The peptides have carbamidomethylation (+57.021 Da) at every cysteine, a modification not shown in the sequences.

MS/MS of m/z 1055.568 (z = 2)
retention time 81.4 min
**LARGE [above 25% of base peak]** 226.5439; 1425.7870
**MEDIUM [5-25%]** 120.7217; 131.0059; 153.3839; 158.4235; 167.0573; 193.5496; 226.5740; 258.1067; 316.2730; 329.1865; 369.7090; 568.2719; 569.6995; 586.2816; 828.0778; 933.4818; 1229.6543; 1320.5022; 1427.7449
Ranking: {"TAGVQEVPVPSITDDEILVK": "60%"}
Precursor neutral mass: 2109.121 Da
Fragment ions:
- b4, 329.1865
- b6-H2O, 568.2719
- b6, 586.2816
- y11, 1229.6543
- y13, 1425.7870

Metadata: Sample organism: Fomitopsis pinicola. Peptides were produced with trypsin as the protease. Which instrument? Orbitrap Exploris 480.